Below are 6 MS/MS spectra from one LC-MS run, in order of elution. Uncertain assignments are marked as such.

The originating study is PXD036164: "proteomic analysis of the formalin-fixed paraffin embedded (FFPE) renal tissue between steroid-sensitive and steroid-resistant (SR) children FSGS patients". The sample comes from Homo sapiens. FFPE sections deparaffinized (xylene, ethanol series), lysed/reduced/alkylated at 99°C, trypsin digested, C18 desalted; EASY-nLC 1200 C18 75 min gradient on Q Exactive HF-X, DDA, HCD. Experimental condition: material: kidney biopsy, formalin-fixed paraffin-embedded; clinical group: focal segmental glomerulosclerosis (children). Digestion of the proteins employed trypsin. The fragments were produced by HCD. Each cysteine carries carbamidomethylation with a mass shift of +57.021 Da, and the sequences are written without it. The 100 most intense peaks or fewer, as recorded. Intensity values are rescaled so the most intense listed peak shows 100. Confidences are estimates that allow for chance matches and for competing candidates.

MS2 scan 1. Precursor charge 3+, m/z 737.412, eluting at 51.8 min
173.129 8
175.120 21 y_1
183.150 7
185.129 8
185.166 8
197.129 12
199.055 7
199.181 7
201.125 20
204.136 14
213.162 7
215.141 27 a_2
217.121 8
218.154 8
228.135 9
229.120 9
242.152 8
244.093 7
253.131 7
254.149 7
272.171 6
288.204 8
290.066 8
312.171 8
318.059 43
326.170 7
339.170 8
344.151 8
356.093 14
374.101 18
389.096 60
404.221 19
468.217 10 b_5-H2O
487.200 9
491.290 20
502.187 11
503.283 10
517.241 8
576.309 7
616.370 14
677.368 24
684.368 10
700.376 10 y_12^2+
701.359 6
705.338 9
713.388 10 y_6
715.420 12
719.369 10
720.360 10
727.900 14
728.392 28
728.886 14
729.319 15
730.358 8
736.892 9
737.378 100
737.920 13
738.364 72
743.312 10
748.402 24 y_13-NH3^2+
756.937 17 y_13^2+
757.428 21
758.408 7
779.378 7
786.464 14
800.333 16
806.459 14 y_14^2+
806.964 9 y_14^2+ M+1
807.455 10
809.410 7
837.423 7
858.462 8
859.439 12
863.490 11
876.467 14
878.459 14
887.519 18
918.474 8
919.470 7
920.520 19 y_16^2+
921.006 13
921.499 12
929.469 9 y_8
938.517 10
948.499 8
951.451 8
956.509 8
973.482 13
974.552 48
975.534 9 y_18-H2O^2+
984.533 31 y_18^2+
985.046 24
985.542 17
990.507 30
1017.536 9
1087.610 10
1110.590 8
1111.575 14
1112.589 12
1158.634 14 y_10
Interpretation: EIGADLVLQISK(me)ESPQEIAR
Confidence: 0.85
Other candidates: something else (0.15)
Cleavages seen: 9 of 19

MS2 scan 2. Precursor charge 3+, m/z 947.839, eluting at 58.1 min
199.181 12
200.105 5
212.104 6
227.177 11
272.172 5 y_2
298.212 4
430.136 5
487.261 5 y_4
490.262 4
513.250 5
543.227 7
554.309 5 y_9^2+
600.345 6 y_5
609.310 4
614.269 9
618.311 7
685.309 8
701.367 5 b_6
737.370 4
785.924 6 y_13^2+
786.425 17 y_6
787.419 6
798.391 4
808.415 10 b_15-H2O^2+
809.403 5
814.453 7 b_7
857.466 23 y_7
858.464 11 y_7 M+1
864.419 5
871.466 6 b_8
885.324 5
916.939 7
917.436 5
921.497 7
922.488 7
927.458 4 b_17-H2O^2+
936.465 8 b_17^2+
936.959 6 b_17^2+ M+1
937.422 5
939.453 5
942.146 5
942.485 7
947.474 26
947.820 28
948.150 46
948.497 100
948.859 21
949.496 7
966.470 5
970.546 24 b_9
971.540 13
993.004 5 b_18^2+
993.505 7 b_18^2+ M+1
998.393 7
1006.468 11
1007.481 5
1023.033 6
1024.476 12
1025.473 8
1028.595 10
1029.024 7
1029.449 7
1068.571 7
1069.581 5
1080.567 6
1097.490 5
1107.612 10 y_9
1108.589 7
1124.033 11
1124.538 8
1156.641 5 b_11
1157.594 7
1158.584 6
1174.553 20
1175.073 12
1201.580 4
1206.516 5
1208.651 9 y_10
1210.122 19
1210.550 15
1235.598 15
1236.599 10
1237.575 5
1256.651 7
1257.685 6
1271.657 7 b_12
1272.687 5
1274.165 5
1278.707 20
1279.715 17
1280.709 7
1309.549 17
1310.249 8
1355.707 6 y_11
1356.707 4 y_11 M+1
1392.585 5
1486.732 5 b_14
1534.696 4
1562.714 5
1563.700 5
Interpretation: K(me)LGCEVLGVSVDSQFTHLAWINTPR
Confidence: 0.65
Other candidates: KLGCE(me)VLGVSVDSQFTHLAWINTPR (0.20); something else (0.15)

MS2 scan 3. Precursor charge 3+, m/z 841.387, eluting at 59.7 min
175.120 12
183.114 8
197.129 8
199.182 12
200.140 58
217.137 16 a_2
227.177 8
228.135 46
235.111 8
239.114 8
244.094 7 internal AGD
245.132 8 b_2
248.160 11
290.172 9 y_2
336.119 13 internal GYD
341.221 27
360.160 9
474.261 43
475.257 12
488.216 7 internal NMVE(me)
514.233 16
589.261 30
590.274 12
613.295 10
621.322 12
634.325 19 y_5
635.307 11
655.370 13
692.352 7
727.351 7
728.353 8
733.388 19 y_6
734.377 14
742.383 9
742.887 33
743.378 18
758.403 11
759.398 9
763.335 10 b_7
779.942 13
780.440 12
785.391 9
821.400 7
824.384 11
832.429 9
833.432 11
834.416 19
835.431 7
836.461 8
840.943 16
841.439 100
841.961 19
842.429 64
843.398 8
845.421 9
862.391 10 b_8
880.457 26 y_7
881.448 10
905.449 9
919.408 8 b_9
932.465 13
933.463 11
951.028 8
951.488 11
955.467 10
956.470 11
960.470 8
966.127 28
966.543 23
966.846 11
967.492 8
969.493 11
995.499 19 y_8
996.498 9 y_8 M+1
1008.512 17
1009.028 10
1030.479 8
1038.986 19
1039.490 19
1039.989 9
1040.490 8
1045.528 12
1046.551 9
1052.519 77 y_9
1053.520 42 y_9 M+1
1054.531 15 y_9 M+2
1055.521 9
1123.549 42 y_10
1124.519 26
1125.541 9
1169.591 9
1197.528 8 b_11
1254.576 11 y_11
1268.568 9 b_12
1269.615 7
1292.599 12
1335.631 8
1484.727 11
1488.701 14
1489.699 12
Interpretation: IMQSSSEVGYDAMAGDFVNMVE(me)K
Confidence: 0.70
Other candidates: IMQSSSEVGYDAMAGDFVNMVEK(me) (0.20)

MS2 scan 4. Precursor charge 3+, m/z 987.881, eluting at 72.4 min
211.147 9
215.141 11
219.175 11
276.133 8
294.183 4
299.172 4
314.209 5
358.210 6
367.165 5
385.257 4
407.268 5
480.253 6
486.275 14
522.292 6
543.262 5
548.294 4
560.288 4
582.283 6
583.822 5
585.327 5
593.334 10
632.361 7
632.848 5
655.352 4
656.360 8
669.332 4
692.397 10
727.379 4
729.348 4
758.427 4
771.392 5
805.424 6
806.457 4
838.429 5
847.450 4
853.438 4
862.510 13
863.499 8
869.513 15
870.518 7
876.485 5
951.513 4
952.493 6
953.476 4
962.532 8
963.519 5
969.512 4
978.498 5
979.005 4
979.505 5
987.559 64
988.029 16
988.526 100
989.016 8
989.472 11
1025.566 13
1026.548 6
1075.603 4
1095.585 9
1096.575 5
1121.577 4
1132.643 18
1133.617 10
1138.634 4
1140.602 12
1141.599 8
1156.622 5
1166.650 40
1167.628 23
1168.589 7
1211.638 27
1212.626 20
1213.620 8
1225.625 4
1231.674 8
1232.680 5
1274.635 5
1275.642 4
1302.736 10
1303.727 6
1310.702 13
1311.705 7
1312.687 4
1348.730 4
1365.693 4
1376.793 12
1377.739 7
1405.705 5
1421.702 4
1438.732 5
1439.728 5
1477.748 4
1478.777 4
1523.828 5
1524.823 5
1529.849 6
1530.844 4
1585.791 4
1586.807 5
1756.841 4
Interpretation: not identified

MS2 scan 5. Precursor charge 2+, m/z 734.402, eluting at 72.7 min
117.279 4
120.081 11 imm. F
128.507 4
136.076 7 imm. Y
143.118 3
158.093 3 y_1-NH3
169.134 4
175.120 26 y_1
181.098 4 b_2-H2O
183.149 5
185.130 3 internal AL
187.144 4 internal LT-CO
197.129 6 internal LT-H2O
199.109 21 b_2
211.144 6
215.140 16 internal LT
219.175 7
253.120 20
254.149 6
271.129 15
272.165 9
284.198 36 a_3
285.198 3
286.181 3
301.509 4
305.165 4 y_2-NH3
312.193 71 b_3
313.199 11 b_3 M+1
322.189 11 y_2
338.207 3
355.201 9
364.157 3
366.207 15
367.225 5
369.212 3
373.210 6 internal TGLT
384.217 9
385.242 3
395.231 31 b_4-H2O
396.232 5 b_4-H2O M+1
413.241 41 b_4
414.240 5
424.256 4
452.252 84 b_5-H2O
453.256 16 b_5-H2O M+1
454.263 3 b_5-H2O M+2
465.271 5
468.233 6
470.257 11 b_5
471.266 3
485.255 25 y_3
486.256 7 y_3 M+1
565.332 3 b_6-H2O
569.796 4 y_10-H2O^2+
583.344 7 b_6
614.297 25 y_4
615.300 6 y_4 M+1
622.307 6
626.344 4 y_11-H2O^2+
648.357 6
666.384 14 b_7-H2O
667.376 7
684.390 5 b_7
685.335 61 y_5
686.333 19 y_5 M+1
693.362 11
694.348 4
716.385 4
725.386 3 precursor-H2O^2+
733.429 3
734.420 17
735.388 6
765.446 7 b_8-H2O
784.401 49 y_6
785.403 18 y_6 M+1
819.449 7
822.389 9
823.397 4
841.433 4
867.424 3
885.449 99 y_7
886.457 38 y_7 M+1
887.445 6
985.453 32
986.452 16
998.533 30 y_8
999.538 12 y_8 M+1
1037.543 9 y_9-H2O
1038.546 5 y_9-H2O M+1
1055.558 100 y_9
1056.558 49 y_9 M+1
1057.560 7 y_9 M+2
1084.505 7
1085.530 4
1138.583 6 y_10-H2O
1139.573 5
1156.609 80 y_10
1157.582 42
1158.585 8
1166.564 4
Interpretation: (fo)-VALTGLTVAEYFR
Confidence: 0.90
Cleavages seen: 11 of 12

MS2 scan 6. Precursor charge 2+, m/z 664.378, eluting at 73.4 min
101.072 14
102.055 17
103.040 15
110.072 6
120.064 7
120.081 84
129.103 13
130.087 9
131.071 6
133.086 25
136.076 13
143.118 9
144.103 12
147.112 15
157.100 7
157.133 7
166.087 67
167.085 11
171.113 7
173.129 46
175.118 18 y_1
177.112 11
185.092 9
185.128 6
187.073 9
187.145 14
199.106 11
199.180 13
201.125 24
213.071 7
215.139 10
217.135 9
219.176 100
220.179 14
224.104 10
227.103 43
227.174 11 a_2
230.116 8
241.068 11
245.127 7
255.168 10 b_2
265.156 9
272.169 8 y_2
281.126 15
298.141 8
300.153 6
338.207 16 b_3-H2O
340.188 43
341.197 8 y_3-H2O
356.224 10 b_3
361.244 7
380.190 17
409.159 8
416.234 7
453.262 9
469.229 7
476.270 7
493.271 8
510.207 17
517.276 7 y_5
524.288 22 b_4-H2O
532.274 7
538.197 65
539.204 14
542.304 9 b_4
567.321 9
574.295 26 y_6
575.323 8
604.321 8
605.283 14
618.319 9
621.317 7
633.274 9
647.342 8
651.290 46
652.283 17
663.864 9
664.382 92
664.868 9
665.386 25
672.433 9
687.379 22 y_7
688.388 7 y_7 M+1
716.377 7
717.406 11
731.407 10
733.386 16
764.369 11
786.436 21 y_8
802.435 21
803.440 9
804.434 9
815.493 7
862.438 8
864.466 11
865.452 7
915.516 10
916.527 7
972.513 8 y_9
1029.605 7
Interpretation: (fo)-LLTWVIGTGSPR
Confidence: 0.40
Other candidates: something else (0.60)